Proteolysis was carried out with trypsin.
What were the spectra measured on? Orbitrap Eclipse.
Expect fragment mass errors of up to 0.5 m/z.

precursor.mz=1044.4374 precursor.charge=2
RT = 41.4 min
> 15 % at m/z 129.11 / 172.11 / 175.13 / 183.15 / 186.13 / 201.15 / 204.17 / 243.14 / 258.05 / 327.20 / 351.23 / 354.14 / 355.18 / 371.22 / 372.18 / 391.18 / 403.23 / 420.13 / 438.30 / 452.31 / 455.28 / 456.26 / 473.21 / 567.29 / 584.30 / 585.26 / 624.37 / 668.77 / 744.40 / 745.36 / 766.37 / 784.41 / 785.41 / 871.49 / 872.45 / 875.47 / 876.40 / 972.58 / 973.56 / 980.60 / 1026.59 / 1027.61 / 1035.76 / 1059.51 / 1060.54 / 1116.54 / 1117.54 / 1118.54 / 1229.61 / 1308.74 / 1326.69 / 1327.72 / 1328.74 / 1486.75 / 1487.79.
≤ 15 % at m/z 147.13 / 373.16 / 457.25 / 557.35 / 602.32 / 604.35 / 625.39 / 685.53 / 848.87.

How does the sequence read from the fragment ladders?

The precursor's neutral mass is 2086.860 Da, given m/z 1044.4374 and charge 2+.

y series, read from the C-terminus, starting from water plus a proton (19.018):
y1 147.13: +128.11 = K/Q
y2 204.17: +57.04 = G
y3 351.23: +147.06 = F
y4 452.31: +101.08 = T
y5 567.29: +114.98 = D
y6 624.37: +57.08 = G
y7 784.41: +160.04 = C(+57.02)
y8 871.49: +87.08 = S
y10 1059.51: +188.02 = a gap that may be G + M, or S + T (this step gives no order)
y11 1116.54: +57.03 = G
y12 1229.61: +113.07 = L/I
y13 1326.69: +97.08 = P
y14 1486.75: +160.06 = C(+57.02)
Beyond the last y ion, up to the whole peptide (MH+): 601.12 = a gap of unknown composition

The b ladder begins at 1.007 (a proton) and is read from the N-terminus:
b2 172.11: +171.10 = a gap that may be G + N (this step gives no order)
b3 243.14: +71.03 = A
b4 372.18: +129.04 = E
b5 473.21: +101.03 = T
b6 602.32: +129.11 = E

Sequence with mass gaps: <171.10>AETEC[+57.0215]PLG<188.02>SC[+57.0215]GDTFG(K/Q). Mass does not tell L from I, so L stands for either.

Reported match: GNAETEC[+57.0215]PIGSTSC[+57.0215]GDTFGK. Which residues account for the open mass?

171.10 Da is GN, whose residues add up to 171.064.
188.02 Da is ST, whose residues add up to 188.080.
Total: 2086.857 Da calculated, 2086.860 Da from the precursor.

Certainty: near certain, 99%
Labelled peaks:
147.13: y(1)
204.17: y(2)
351.23: y(3)
452.31: y(4)
567.29: y(5)
624.37: y(6)
784.41: y(7)
871.49: y(8)
1059.51: y(10)
1116.54: y(11)
1229.61: y(12)
1326.69: y(13)
1486.75: y(14)
172.11: b(2)
243.14: b(3)
372.18: b(4)
473.21: b(5)
602.32: b(6)
129.11: y(1)-H2O
186.13: y(2)-H2O
766.37: y(7)-H2O
354.14: b(4)-H2O
355.18: b(4)-NH3
455.28: b(5)-H2O
456.26: b(5)-NH3
584.30: b(6)-H2O
585.26: b(6)-NH3
972.58: y(9) or b(9)
1035.76: parent-H2O++
625.39: y(6) isotope
872.45: y(8) isotope
1060.54: y(10) isotope
1117.54: y(11) isotope
1327.72: y(13) isotope
1487.79: y(14) isotope